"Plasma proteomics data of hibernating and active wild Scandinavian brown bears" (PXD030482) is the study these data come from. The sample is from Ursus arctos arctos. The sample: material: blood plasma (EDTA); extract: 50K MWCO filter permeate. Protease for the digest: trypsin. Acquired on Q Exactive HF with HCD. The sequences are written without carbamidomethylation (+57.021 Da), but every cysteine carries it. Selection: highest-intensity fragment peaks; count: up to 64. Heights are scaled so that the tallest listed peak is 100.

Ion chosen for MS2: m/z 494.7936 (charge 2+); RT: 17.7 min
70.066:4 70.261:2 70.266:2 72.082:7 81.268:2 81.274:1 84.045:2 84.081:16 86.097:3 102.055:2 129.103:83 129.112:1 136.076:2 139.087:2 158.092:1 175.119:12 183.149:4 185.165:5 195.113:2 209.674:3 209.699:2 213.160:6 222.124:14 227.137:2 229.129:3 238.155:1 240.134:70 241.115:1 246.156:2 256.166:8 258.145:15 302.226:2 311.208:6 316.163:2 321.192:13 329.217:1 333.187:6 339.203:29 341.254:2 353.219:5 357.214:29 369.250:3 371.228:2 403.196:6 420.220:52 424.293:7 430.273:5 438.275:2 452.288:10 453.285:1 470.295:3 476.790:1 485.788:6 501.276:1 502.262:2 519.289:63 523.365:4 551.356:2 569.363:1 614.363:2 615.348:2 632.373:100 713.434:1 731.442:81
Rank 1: EKVLVSSAR, probability 99%
Chemical formula: C42H77N13O14
Bonds covered: 8 of 8
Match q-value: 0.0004
Observed mass: 987.573 Da
Fragment matches:
175.119,y1+
246.156,y2+
333.187,y3+
420.220,y4+
519.289,y5+
632.373,y6+
731.442,y7+
430.273,y8++
258.145,b2+
357.214,b3+
470.295,b4+
569.363,b5+
158.092,y1-NH3+
229.129,y2-NH3+
316.163,y3-NH3+
403.196,y4-NH3+
501.276,y5-H2O+
502.262,y5-NH3+
614.363,y6-H2O+
615.348,y6-NH3+
713.434,y7-H2O+
240.134,b2-H2O+
339.203,b3-H2O+
452.288,b4-H2O+
227.137,b4-NH3++
551.356,b5-H2O+
102.055,a1+
329.217,a3+
485.788,precursor-H2O++
185.165,int. VL-CO
213.160,int. VL
341.254,int. KVL
72.082,imm V
84.045,imm E-H2O
84.081,imm K-NH3
86.097,imm L/I